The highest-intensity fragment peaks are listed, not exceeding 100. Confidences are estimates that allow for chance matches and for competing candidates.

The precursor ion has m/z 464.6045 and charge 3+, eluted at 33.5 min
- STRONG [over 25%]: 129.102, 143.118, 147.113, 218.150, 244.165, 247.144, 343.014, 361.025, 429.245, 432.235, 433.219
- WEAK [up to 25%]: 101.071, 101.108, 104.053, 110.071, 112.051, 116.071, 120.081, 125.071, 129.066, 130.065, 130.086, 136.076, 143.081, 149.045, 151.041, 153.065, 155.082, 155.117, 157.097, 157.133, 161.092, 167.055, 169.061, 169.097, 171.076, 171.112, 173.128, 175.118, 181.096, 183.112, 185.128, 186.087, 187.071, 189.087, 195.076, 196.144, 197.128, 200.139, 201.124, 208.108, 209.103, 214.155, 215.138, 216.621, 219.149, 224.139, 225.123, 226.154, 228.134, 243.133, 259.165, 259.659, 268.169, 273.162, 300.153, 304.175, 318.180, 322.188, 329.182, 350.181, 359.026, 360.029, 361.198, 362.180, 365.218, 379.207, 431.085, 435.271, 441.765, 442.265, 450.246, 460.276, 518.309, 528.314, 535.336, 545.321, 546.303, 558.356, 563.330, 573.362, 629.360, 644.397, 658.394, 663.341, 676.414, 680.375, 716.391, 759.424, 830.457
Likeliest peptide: QIHALLSTVGQPK, probability 50% or QIHALISTVGQPK, probability 50%
These differ only by I and L, which have the same mass.
Labelled peaks (top candidate): 147.113 is y1 | 244.165 is y2 | 429.245 is y4 | 528.314 is y5 | 629.360 is y6 | 716.391 is y7 | 379.207 is b3 | 450.246 is b4 | 563.330 is b5 | 676.414 is b6 | 129.102 is y1-H2O | 130.086 is y1-NH3 | 226.154 is y2-H2O | 224.139 is b2-H2O | 225.123 is b2-NH3 | 361.198 is b3-H2O | 362.180 is b3-NH3 | 432.235 is b4-H2O | 433.219 is b4-NH3 | 216.621 is b4-H2O 2+ | 545.321 is b5-H2O | 546.303 is b5-NH3 | 273.162 is b5-H2O 2+ | 101.071 is a1 | 214.155 is a2 | 535.336 is a5 | 322.188 is int IHA | 435.271 is int IHAL | 101.108 is imm. K | 110.071 is imm. H

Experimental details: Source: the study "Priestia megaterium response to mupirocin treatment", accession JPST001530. The sample under study is from Priestia megaterium NBRC 15308 = ATCC 14581. Recorded for this sample: strain: NBRC 15308 (ATCC 14581). Protein cleavage by trypsin. Spectra were acquired on Q Exactive.